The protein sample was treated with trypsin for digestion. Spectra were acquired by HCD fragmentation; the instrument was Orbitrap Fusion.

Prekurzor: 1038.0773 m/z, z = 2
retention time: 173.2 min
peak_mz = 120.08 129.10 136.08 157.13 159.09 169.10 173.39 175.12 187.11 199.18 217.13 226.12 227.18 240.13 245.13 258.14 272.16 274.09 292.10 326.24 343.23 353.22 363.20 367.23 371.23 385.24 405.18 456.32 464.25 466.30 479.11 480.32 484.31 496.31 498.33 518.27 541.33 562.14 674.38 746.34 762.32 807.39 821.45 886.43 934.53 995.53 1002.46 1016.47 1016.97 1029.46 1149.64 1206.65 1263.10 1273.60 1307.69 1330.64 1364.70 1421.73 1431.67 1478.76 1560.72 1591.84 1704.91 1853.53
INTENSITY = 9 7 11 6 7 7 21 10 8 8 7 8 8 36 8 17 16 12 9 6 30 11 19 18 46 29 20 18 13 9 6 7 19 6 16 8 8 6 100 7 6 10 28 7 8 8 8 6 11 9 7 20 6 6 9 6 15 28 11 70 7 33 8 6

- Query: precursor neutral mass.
  The neutral mass is 2074.140 Da, from (m/z − 1.00728) × 2.

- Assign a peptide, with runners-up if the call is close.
  VSAIILGGGTGSQLFPLTSTR (high, 99%)

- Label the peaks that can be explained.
  175.12 is y1, 363.20 is y3, 464.25 is y4, 674.38 is y6, 821.45 is y7, 934.53 is y8, 1206.65 is y11, 1307.69 is y12, 1364.70 is y13, 1421.73 is y14, 1478.76 is y15, 1591.84 is y16, 187.11 is b2, 258.14 is b3, 371.23 is b4, 484.31 is b5, 169.10 is b2-H2O, 240.13 is b3-H2O, 353.22 is b4-H2O, 466.30 is b5-H2O, 343.23 is a4, 456.32 is a5, 199.18 is internal II-CO, 217.13 is internal FP-CO, 227.18 is internal II, 245.13 is internal FP, 272.16 is internal SAI, 385.24 is internal SAII, 120.08 is imm. F